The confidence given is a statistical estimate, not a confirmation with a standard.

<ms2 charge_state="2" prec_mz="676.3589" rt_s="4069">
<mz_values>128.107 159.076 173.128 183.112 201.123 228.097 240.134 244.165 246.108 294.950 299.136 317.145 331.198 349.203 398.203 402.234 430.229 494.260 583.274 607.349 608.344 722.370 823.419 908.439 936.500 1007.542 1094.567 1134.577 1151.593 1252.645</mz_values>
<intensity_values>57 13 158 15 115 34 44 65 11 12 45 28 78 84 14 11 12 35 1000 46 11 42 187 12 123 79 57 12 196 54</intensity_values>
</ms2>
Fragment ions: {"y2 +PK": 244.165, "y3 +S": 331.198, "y4 +Y": 494.260, "y5 +L": 607.349, "y6 +D": 722.370, "y7 +T": 823.419, "y8 +I": 936.500, "y9 +A": 1007.542, "y10 +S": 1094.567, "y11 +G": 1151.593, "y12 +T": 1252.645, "b2 +VT": 201.123, "y11-NH3": 1134.577, "b2-H2O": 183.112, "b3-H2O": 240.134, "b5-H2O": 398.203, "a2": 173.128, "TG internal": 159.076, "TGS-H2O internal": 228.097, "TGS internal": 246.108, "TGSA internal": 317.145}
Likeliest peptide: VTGSAITDLYSPK [99%]
PTMs: none
Calculated mass: 1350.7031 Da
Mass error: +0.1 ppm
Bonds covered: 11 of 12
Taxon: Homo sapiens
Precursor neutral mass: 1350.703 Da

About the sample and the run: Sample from Homo sapiens. The proteins were cleaved with trypsin. Fragmentation: HCD.